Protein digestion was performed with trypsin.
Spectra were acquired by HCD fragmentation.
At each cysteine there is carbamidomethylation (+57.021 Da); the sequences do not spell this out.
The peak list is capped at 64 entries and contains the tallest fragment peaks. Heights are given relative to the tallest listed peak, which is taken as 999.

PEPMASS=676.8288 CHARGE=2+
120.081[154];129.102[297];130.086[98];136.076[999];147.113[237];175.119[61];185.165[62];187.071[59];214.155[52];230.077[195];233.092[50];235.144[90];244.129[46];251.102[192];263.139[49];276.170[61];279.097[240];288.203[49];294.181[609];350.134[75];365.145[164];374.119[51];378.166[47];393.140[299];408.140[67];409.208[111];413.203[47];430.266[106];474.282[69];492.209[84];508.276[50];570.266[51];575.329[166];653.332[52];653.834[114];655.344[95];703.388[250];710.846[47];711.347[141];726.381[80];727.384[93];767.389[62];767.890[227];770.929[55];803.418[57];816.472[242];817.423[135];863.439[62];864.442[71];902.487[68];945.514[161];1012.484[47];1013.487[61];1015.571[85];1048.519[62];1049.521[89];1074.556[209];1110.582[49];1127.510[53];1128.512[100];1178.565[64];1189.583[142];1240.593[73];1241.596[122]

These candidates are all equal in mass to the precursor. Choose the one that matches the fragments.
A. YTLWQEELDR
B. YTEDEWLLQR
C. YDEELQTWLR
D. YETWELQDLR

C (YDEELQTWLR). Matching b and y ions: 2 for A, 2 for B, 11 for C and 3 for D.

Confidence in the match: 99%
Matched peaks: 136.076 = Imm-Y | 175.119 = y_1 | 251.102 = a_2 | 279.097 = b_2 | 288.203 = y_2 | 374.119 = int(DEE) | 408.140 = b_3 | 474.282 = y_3 | 575.329 = y_4 | 703.388 = y_5 | 816.472 = y_6 | 945.514 = y_7 | 1074.556 = y_8 | 1189.583 = y_9